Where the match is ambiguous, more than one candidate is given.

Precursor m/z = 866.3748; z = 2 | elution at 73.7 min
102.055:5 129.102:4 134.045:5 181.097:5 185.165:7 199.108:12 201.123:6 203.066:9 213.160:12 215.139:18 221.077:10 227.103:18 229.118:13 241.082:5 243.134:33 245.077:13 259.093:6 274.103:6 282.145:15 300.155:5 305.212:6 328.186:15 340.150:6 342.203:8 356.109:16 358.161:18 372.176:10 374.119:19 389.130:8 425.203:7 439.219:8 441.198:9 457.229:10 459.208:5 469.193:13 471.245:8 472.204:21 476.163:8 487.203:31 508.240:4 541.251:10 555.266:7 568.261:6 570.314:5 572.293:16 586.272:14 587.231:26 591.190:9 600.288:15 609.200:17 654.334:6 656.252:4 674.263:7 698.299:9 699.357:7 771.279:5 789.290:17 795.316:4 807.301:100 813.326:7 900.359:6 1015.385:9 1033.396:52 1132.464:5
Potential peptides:
#1 LEEDLVPEPTTGDDSD (confidence 99%)
Modifications: none
Chemical formula: C71H110N16O34
Calculated mass: 1730.7370 Da
Mass error: -1.1 ppm
Matched intensity: 82%
Bond coverage: 9 of 15
Neutral mass: 1730.735 Da
Order not shown by the fragments: L1-E2, P7-E8, P9-T10, T11-D14
Peak assignments:
134.045: y1
221.077: y2
609.200: y6
807.301: y8
1033.396: y10
1132.464: y11
243.134: b2
372.176: b3
487.203: b4
600.288: b5
699.357: b6
203.066: y2-H2O
591.190: y6-H2O
789.290: y8-H2O
1015.385: y10-H2O
469.193: b4-H2O
215.139: a2
459.208: a4
572.293: a5
181.097: internal PT-H2O
185.165: internal LV-CO
199.108: internal PT
201.123: internal DL-CO
213.160: internal LV
227.103: internal PE
229.118: internal DL
241.082: internal EE-H2O
245.077: internal ED
259.093: internal EE
274.103: internal TGD
282.145: internal PTT-H2O
300.155: internal PTT
328.186: internal DLV
340.150: internal EDL-H2O
356.109: internal EED-H2O
358.161: internal EDL
374.119: internal EED
389.130: internal TGDD
425.203: internal PEPT
457.229: internal EDLV
472.204: internal PTTGD
587.231: internal PTTGDD
102.055: imm. E

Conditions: This sample is of Homo sapiens origin. Fragmentation = HCD.